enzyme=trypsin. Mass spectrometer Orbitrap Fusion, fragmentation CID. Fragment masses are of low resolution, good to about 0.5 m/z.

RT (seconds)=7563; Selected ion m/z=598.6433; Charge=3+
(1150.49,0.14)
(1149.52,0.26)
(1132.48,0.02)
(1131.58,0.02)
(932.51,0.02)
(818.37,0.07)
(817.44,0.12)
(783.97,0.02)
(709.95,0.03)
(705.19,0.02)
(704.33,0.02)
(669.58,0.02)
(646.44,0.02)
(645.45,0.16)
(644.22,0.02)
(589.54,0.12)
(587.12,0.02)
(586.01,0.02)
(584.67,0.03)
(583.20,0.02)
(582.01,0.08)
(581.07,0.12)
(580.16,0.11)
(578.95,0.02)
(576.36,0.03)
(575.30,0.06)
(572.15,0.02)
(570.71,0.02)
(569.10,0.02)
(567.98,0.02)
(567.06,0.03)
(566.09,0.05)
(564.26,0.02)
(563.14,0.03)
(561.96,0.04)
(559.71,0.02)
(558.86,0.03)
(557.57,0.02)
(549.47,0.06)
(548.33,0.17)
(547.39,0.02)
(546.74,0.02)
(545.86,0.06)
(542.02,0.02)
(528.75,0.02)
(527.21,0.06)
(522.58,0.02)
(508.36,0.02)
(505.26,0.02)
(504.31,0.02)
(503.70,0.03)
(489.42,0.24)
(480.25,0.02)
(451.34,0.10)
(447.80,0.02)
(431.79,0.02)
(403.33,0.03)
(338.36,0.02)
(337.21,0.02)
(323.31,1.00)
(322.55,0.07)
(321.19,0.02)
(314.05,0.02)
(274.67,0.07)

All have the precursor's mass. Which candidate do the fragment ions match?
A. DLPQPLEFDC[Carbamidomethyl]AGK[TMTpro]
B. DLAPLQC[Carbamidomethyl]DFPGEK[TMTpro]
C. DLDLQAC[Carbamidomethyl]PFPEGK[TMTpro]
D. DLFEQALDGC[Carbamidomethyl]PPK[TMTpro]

Choice D, DLFEQALDGC[Carbamidomethyl]PPK[TMTpro].

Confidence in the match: 0.99
Fragment ions: y3++ at 323.31, b10 at 1149.52, y6++ at 489.42, y2 at 548.33, y3 at 645.45, b10 iso1 at 1150.49, y8++ at 581.07, b7 at 817.44, y1 at 451.34, b7 iso1 at 818.37, y2++ at 274.67, b10++ at 575.30, y7++ at 545.86, y2 iso1 at 549.47, y10++ at 709.95, y4++ at 403.33, b8 at 932.51, y3 iso1 at 646.44, b6 at 704.33, y5++ at 431.79